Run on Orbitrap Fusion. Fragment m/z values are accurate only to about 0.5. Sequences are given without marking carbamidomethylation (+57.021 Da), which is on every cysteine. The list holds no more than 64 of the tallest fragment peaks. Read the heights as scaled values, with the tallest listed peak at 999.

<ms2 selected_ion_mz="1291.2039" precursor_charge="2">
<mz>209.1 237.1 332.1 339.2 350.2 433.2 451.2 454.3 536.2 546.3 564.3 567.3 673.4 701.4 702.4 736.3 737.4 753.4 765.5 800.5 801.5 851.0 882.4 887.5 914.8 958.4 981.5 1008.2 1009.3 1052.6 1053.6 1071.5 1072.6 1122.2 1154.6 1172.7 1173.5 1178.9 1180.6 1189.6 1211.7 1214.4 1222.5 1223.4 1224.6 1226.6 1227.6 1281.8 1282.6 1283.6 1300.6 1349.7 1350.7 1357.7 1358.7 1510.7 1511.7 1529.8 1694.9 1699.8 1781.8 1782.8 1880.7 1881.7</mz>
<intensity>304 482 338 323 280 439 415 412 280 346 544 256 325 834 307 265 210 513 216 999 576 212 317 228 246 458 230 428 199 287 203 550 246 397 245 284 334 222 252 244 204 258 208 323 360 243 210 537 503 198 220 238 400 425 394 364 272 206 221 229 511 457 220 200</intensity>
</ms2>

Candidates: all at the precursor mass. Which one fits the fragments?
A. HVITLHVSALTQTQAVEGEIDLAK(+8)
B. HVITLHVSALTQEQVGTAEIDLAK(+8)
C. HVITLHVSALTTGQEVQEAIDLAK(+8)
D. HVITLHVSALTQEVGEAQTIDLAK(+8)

(A)

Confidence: almost certain
Fragment ions: 800.5 b7 | 701.4 b6 | 801.5 b7+i | 1071.5 b10 | 564.3 b5 | 1281.8 y12 | 753.4 y7 | 1781.8 y17 | 237.1 b2 | 958.4 b9 | 1782.8 y17+i | 433.2 b4-H2O | 1008.2 b19(2+) | 451.2 b4 | 454.3 y4 | 1122.2 b21(2+) | 1510.7 y14 | 546.3 b5-H2O | 332.1 b3-H2O | 1173.5 y22(2+) | 673.4 a6 | 339.2 y3 | 882.4 y8 | 702.4 b6+i | 209.1 a2 | 1052.6 y10 | 1172.7 b11 | 350.2 b3 | 536.2 a5 | 1511.7 y14+i | 736.3 y7-NH3 | 567.3 y5 | 1180.6 y11 | 1072.6 b10+i | 1154.6 b11-H2O | 981.5 y9 | 887.5 b8 | 1178.9 b22(2+) | 1694.9 y16 | 1300.6 b12 | 765.5 b14(2+) | 1529.8 b14